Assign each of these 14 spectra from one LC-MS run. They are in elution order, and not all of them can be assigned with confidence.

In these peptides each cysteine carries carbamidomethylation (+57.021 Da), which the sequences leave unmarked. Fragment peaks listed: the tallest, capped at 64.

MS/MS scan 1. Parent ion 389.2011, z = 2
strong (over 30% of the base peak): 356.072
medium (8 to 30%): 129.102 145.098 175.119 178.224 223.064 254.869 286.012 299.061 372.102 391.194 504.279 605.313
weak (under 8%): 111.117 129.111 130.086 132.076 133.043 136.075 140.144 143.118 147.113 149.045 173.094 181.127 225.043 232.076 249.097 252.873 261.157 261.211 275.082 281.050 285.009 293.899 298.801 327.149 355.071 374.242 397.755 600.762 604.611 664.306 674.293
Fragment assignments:
| m/z | ion |
|---|---|
| 147.113 | y1 +K |
| 261.157 | y2 +N |
| 374.242 | y3 +I |
| 605.313 | y5 +CA |
| 173.094 | b2 +TA |
| 129.102 | y1-H2O |
| 130.086 | y1-NH3 |
| 145.098 | a2 |
| 133.043 | immonium C(cam) |
What it could be:
  TACAINK	0.40
Precursor neutral mass: 776.388 Da

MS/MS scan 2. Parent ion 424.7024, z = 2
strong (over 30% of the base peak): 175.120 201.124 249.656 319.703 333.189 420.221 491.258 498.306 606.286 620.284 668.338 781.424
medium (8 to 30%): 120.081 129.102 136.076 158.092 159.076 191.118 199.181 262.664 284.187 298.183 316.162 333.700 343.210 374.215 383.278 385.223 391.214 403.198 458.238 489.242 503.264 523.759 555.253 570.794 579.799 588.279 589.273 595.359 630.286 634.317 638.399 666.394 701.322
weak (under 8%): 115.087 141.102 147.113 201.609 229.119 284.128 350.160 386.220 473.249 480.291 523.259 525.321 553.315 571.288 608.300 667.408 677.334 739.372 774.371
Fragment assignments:
| m/z | ion |
|---|---|
| 175.120 | y1 +R |
| 374.215 | y3 +AQ |
| 489.242 | y4 +D |
| 620.284 | y5 +M |
| 229.119 | b2 +DI |
| 158.092 | y1-NH3 |
| 201.124 | a2 |
What it could be:
  DIMDAQR	0.65
Precursor neutral mass: 847.390 Da
Further peaks fit a co-eluting peptide: LLRDPADASGTR, charge 3, m/z 424.56; its peaks: y3 333.189, b3 383.278, y4 420.221, y5 491.258, b4 498.306, b5 595.359, y6 606.286, b6 666.394, y8 774.371, b7 781.424

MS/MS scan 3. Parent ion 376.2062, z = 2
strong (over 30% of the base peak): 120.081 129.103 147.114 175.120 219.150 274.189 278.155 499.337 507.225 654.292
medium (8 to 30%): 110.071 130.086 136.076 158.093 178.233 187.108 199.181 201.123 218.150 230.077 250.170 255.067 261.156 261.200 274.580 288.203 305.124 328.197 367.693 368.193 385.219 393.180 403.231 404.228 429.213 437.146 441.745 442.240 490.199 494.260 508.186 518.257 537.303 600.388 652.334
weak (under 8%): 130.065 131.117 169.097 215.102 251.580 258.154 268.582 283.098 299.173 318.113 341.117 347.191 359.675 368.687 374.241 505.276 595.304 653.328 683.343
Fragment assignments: -
What it could be: none found
Precursor neutral mass: 750.398 Da

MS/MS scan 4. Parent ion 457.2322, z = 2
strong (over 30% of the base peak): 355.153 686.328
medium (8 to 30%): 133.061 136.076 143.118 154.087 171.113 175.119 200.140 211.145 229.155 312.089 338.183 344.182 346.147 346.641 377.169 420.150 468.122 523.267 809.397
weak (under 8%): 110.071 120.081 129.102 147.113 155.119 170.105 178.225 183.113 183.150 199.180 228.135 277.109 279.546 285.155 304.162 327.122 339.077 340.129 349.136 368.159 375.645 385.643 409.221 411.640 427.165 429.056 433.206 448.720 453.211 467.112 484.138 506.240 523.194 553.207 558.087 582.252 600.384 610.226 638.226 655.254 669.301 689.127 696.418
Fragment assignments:
| m/z | ion |
|---|---|
| 175.119 | y1 +R |
| 338.183 | y2 +Y |
| 409.221 | y3 +A |
| 523.267 | y4 +N |
| 686.328 | y5 +Y |
| 228.135 | b2 +NL |
| 506.240 | y4-NH3 |
| 669.301 | y5-NH3 |
| 200.140 | a2 |
| 448.720 | parent-NH3²⁺ |
| 136.076 | immonium Y |
What it could be:
  NLYNAYR	0.90
Mass error: +4.9 ppm | Precursor neutral mass: 912.450 Da

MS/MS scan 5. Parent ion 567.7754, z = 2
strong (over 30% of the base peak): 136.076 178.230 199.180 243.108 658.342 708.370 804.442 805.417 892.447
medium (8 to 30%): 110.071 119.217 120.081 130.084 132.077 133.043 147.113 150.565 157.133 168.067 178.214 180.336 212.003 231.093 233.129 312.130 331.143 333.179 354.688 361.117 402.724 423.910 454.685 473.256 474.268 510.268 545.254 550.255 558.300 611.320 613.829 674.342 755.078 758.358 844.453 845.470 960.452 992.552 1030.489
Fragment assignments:
| m/z | ion |
|---|---|
| 147.113 | y1 +K |
| 333.179 | y3 +AD |
| 658.342 | y6 +PLD |
| 805.417 | y7 +F |
| 892.447 | y8 +S |
| 243.108 | b2 +NQ |
| 130.084 | y1-NH3 |
| 312.130 | b3-H2O |
| 120.081 | immonium F |
What it could be:
  NQSFPLDADK	0.80
Precursor neutral mass: 1133.536 Da

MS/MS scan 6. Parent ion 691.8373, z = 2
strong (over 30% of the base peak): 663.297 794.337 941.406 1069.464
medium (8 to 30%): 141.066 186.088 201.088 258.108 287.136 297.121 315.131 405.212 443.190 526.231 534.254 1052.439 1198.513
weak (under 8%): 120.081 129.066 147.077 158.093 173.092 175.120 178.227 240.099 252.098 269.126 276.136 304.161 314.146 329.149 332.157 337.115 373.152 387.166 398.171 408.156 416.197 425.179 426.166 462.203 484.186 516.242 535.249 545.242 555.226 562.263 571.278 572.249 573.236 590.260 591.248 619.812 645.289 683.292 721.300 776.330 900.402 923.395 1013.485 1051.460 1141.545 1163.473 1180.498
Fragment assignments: -
What it could be: unknown
Precursor neutral mass: 1381.660 Da
Part of the spectrum fits: GGAEQFMEETER, charge 2, m/z 692.30; its peaks: y1 175.120, b3 186.088, y2 304.161, b4 315.131, y3 405.212, b5 443.190, y4 534.254, b6 590.260, y5 663.297, b7 721.300, y6 794.337, y7 941.406, y8 1069.464

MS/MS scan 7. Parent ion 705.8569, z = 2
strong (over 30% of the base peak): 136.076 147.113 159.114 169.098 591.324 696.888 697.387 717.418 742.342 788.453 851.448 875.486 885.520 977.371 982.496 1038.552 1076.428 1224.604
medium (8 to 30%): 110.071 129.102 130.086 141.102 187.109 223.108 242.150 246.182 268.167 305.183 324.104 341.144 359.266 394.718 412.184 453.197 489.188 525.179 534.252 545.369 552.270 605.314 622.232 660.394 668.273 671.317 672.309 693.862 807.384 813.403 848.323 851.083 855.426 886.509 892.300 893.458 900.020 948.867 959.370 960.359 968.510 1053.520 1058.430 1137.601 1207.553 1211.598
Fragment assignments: -
What it could be: unassigned
Precursor neutral mass: 1409.699 Da
Part of the spectrum fits: YCGSGPPEEVYSAGDSVLVK, charge 3, m/z 705.33; its peaks: y1 147.113, y2 246.182, b2 324.104, y3 359.266, b5 525.179, y5 545.369, b6 622.232, y6 660.394, y7 717.418, y8 788.453, b8 848.323, y9 875.486, b9 977.371, y10 1038.552, b10 1076.428

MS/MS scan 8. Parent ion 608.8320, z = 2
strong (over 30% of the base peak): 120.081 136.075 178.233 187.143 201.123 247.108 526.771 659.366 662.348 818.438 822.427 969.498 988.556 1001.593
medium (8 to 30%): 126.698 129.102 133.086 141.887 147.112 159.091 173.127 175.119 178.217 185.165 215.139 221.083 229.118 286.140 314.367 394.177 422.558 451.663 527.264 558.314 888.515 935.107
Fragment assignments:
| m/z | ion |
|---|---|
| 175.119 | y1 +R |
| 662.348 | y6 |
| 818.438 | y8 +GV |
| 229.118 | b2 +DL |
| 286.140 | b3 +G |
| 201.123 | a2 |
What it could be:
  DLGLGVAELSSR	0.85
Mass error: +2.9 ppm | Precursor neutral mass: 1215.649 Da

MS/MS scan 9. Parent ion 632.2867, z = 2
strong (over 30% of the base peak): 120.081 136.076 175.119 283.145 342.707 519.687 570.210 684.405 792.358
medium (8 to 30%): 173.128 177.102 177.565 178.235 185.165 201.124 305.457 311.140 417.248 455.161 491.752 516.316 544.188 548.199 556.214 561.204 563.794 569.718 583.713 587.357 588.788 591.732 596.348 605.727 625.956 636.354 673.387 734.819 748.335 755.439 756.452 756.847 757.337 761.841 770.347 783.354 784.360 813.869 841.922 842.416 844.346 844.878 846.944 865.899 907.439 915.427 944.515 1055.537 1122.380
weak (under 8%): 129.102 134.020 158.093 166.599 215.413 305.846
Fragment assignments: -
What it could be: none found
Precursor neutral mass: 1262.559 Da

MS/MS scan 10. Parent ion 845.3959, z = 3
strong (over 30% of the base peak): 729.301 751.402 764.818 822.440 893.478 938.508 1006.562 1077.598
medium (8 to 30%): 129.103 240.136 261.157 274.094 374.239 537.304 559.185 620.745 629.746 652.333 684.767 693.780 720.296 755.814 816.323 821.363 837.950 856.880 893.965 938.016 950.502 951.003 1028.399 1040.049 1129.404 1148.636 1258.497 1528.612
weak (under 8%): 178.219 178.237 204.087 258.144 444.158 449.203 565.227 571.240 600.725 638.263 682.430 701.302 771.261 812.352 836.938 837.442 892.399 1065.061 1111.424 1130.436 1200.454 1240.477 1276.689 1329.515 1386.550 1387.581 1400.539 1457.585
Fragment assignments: -
What it could be: unknown
Precursor neutral mass: 2533.166 Da

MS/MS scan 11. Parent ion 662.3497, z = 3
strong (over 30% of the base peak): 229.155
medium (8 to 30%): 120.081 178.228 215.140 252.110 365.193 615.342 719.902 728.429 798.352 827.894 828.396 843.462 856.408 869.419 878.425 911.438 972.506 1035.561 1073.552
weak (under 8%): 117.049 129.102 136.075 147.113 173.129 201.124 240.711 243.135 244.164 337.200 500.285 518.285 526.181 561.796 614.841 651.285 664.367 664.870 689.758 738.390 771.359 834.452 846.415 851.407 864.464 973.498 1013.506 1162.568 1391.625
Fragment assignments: -
What it could be: none found
Precursor neutral mass: 1984.027 Da

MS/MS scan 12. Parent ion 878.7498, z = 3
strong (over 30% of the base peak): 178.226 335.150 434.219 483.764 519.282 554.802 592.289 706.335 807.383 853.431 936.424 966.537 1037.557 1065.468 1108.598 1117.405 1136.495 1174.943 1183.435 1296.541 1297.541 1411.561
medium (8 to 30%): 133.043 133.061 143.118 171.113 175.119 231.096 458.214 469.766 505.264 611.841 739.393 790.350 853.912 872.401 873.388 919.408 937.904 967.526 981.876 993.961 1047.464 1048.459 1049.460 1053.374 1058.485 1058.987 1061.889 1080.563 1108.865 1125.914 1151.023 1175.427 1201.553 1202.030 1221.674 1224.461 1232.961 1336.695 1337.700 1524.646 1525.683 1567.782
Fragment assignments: -
What it could be: none found
Precursor neutral mass: 2633.228 Da
Part of the spectrum fits: DWRPALNLAALDCAEETNSAVCR, charge 3, m/z 878.08; its peaks: y1 175.119, y2 335.150, y3 434.219, b3 458.214, y5 592.289, y6 706.335, b6 739.393, y7 807.383, b7 853.431, y8 936.424, b9 1037.557, y9 1065.468, y10 1136.495, b11 1221.674, b12 1336.695, y12 1411.561, y13 1524.646

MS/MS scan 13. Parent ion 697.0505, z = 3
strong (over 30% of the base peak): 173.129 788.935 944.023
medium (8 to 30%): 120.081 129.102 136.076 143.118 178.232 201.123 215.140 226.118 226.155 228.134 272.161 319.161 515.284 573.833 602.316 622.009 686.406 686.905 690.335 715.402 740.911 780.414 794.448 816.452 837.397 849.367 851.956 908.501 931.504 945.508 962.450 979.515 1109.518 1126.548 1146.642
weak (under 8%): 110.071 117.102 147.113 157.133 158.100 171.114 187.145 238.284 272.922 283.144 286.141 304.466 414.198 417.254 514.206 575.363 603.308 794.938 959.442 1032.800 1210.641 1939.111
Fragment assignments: -
What it could be: no peptide assigned
Precursor neutral mass: 2088.130 Da

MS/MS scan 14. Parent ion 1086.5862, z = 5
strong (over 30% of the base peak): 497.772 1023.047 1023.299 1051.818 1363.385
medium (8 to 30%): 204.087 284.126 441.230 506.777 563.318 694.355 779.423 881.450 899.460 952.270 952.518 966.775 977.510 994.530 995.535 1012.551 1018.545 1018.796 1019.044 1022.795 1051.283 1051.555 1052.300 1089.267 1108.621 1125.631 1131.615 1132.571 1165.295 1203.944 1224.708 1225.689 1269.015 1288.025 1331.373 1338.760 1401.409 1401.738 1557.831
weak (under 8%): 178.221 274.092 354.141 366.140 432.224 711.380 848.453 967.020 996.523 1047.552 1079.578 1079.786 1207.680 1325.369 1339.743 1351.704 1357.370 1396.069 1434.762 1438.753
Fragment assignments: -
What it could be: unassigned
Precursor neutral mass: 5427.895 Da

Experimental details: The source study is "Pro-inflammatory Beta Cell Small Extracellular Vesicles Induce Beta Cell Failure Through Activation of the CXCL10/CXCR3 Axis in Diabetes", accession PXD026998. Sample organism: Mus musculus. Sample details: strain: MIN6; material: small extracellular vesicles from beta cells. Protease: trypsin. MS2 spectra: HCD, acquired on Orbitrap Fusion Lumos.